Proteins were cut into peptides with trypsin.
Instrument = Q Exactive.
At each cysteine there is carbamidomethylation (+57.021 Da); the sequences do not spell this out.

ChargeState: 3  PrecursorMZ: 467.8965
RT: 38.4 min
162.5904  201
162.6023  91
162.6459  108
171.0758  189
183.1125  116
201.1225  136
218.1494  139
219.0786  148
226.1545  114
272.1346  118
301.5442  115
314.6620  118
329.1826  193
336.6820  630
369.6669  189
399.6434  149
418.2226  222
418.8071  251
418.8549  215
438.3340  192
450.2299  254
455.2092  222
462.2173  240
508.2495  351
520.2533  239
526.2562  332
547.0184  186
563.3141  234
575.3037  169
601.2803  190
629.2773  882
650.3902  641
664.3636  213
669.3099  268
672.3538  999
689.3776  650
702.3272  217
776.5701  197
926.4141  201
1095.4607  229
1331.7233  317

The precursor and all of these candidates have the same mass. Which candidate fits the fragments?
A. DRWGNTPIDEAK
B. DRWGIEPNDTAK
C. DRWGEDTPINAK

Chosen: A (DRWGNTPIDEAK). Count the b and y ions that match: 7 for A, 3 for B and 2 for C.

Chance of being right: 0.99
Fragment annotation: 201.1225 -> y2-NH3, 218.1494 -> y2, 272.1346 -> b2, 329.1826 -> y3-H2O, 336.6820 -> y6^2+, 455.2092 -> internal PIDE, 462.2173 -> y4, 575.3037 -> y5, 601.2803 -> a5, 629.2773 -> b5, 672.3538 -> y6